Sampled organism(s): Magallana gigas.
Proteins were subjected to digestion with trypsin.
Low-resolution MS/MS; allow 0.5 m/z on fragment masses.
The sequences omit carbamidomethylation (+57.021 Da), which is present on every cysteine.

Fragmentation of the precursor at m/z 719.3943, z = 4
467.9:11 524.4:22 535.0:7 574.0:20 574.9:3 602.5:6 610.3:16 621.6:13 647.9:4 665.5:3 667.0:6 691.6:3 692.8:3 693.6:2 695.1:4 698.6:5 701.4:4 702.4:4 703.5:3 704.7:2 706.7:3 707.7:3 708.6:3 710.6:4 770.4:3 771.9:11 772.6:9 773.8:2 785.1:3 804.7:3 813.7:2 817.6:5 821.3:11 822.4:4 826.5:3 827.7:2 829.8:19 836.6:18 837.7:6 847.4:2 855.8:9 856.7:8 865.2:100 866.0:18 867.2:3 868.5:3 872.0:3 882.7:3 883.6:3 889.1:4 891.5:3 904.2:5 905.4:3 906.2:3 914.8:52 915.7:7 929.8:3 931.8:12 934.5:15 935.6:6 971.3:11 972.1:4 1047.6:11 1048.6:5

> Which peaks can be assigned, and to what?
817.6 y7+ | 771.9 y13++ | 836.6 y14++ +E | 865.2 y15++ +G | 914.8 y16++ +V | 610.3 y16+++ | 971.3 y17++ +L | 821.3 b9+ | 934.5 b10+ +I | 467.9 b10++ | 1047.6 b11+ +L | 524.4 b11++ | 574.0 b12++ +V | 822.4 b9+ isotope | 935.6 b10+ isotope | 1048.6 b11+ isotope

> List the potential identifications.
IPPGAEAANILVGEVDFLNHPVVTFVR - 99%

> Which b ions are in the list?
b9, b10, b11 and b12.

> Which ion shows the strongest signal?
m/z 865.2 is labelled y15++, which refers to the last 15 residues (GEVDFLNHPVVTFVR), charge 2+.

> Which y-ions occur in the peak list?
y7, y13, y14, y15, y16 and y17.